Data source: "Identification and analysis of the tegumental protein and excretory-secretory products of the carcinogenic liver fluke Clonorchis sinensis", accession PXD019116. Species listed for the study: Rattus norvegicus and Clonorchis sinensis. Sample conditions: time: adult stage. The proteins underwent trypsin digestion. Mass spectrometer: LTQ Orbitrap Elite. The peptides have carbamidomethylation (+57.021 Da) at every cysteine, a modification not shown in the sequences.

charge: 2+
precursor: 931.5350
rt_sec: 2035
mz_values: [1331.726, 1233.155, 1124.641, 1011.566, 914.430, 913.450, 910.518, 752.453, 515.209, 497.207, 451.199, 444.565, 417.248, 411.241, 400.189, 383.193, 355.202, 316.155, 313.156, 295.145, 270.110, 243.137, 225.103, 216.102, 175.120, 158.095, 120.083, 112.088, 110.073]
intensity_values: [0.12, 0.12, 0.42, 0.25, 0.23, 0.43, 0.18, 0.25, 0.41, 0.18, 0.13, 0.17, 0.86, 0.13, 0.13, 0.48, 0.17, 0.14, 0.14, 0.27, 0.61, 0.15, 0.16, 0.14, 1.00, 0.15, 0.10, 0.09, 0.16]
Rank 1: LEPGDLILTGTPAGVGPVR
ID confidence: fairly high, 90%
Formula: C83H140N22O26 | Theoretical neutral mass: 1861.0309 Da | Intensity explained: 48% | Bond coverage: 6 of 18 | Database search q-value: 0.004
Assigned peaks:
112.088: immonium R-NH3
158.095: y_1-NH3
175.120: y_1
243.137: b_2
270.110: internal PGD
383.193: internal PGDL
411.241: y_4-NH3
752.453: y_8
910.518: y_10
1011.566: y_11
1124.641: y_12